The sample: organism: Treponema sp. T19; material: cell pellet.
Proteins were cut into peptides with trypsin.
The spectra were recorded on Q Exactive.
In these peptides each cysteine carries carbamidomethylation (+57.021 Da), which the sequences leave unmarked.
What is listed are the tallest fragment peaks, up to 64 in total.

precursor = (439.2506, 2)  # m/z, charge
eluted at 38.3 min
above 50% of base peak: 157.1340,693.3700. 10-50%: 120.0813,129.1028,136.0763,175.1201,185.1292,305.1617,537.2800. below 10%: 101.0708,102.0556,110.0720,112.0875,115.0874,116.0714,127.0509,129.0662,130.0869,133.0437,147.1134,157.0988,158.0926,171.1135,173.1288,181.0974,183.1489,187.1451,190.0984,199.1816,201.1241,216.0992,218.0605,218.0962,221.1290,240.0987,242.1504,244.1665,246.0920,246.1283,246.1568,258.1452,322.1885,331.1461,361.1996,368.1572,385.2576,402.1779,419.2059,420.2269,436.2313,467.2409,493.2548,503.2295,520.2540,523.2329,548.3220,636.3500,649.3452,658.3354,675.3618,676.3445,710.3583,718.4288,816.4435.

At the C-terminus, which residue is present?
The residue is arginine (R).

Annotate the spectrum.
175.12 (y(1)) | 322.19 (y(2)) | 436.23 (y(3)) | 537.28 (y(4)) | 636.35 (y(5)) | 693.37 (y(6)) | 185.13 (b(2)) | 242.15 (b(3)) | 158.09 (y(1)-NH3) | 305.16 (y(2)-NH3) | 419.21 (y(3)-NH3) | 520.25 (y(4)-NH3) | 675.36 (y(6)-H2O) | 676.34 (y(6)-NH3) | 157.13 (a(2)) | 129.10 (int. GV-CO) | 157.10 (int. GV) | 171.11 (int. LG) | 173.13 (int. VT-CO) | 201.12 (int. VT) | 216.10 (int. TN) | 258.15 (int. GVT) | 112.09 (imm R-NH3) | 120.08 (imm F)

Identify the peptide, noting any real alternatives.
{"ALGVTNFR": "99%"}

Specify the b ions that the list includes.
b2 and b3.